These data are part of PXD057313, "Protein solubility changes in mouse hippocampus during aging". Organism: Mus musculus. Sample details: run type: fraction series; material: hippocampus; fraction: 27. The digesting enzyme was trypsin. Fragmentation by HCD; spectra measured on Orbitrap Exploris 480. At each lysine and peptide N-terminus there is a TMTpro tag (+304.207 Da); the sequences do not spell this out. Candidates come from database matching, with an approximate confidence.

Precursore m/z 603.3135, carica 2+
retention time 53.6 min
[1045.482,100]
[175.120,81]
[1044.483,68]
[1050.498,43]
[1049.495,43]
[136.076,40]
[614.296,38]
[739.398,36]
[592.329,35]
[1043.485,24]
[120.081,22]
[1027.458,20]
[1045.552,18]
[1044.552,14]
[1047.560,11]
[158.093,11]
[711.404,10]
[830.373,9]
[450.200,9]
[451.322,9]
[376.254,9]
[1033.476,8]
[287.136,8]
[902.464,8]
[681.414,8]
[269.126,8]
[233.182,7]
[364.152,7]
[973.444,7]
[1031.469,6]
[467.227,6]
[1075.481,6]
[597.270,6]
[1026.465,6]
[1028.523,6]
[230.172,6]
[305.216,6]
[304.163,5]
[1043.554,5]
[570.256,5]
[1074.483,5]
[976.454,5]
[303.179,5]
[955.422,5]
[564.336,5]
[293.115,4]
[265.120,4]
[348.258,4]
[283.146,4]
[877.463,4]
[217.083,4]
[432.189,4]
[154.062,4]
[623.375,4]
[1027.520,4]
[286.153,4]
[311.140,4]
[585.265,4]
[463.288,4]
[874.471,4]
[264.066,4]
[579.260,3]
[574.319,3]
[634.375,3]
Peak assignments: 175.120 -> y1 +R, 304.163 -> y2 +E, 467.227 -> y3 +Y, 614.296 -> y4 +F, 830.373 -> y6 +SE, 376.254 -> b1 +A, 463.288 -> b2 +S, 592.329 -> b3 +E, 739.398 -> b4 +F, 902.464 -> b5 +Y, 158.093 -> y1-NH3, 286.153 -> y2-H2O, 287.136 -> y2-NH3, 450.200 -> y3-NH3, 597.270 -> y4-NH3, 574.319 -> b3-H2O, 348.258 -> a1, 564.336 -> a3, 711.404 -> a4, 874.471 -> a5, 364.152 -> SEF internal, 120.081 -> imm. F, 136.076 -> imm. Y, 305.216 -> cleaved tag
ID: ASEFYER [99%]
Modifications: only the fixed ones
Monoisotopic mass: 1204.6049 Da
Explained intensity: 42%
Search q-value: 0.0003
Protein's organism: Mus musculus